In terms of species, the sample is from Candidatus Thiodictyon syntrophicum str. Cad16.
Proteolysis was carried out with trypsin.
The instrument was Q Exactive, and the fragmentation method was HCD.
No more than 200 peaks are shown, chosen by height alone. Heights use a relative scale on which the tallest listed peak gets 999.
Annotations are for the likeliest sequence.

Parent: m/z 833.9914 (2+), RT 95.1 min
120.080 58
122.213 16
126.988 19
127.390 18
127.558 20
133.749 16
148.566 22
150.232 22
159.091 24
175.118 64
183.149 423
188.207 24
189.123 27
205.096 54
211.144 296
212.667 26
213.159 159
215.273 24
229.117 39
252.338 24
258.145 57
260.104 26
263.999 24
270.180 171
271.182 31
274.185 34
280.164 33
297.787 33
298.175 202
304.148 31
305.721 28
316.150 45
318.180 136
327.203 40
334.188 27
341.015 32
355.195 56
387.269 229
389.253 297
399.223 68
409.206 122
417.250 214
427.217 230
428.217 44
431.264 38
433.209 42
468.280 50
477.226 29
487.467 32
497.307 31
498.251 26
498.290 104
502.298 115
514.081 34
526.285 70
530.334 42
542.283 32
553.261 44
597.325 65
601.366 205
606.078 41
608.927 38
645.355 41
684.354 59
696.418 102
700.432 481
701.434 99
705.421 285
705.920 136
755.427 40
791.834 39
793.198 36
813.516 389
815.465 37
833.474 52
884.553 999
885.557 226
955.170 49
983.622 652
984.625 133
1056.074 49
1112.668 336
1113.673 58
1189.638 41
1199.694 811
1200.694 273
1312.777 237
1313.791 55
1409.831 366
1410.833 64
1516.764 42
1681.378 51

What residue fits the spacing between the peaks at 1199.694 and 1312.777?
The spacing of 113.083 matches leucine or isoleucine (L/I), whose residue mass is 113.084.

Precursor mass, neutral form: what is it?
1665.968 Da, the result of (m/z minus 1.00728) times 2.

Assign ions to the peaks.
y1: 175.118
y2: 274.185
y3: 387.269
y4: 502.298
y5: 601.366
y6: 700.432
y7: 813.516
y8: 884.553
y9: 983.622
y10: 1112.668
y11: 1199.694
y12: 1312.777
y13: 1409.831
y13++: 705.421
b3: 258.145
b4: 355.195
b5: 468.280
b7: 684.354
y13-H2O++: 696.418
a4: 327.203
internal LP-CO: 183.149
internal LP: 211.144
internal IV: 213.159
internal EV: 229.117
internal PLS-H2O: 280.164
internal PLS: 298.175
internal SEV: 316.150
internal PLSE: 427.217
internal PLSEV: 526.285
internal PLSEVA: 597.325
internal PLSE isotope: 428.217
y6 isotope: 701.434
y13++ isotope: 705.920
y8 isotope: 885.557
y9 isotope: 984.625
y10 isotope: 1113.673
y11 isotope: 1200.694
y12 isotope: 1313.791
y13 isotope: 1410.833

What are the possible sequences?
1. SGLPLSEVAIVVDIVR (99%)

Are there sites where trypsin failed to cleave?
No missed cleavages.

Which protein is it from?
Gas vesicle protein GvpN (THSYN_18695, A0A2K8UB48), residues 226 to 241.